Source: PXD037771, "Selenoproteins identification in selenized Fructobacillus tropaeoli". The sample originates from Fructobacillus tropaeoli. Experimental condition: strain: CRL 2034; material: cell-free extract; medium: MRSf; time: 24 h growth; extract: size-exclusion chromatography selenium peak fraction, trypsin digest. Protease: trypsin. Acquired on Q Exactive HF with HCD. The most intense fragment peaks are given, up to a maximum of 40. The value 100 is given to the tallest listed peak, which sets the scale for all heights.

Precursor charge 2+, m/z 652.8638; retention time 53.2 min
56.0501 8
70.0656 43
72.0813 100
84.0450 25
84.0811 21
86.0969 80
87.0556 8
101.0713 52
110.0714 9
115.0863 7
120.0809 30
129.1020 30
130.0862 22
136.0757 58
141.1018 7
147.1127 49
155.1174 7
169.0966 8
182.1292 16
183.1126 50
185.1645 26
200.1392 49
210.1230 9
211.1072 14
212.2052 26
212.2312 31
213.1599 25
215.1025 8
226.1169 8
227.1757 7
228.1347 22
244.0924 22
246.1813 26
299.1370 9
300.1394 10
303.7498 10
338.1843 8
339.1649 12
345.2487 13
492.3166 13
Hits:
- QVQDQTLFVVK (99%)
Formula: C59H97N15O18; Precursor mass error: -0.4 ppm; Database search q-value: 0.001; Neutral mass: 1303.713 Da; Residues the ladder does not order: Q1-V2, Q3-L7
Peak identities: 72.0813 is imm V, 84.0450 is imm Q-NH3, 84.0811 is imm K-NH3, 86.0969 is imm L/I, 101.0713 is a1, 120.0809 is imm F, 129.1020 is y1-H2O, 130.0862 is y1-NH3, 147.1127 is y1, 200.1392 is a2, 210.1230 is b2-H2O, 211.1072 is b2-NH3, 228.1347 is b2, 244.0924 is QD internal, 246.1813 is y2, 338.1843 is b3-H2O, 339.1649 is b3-NH3, 345.2487 is y3, 492.3166 is y4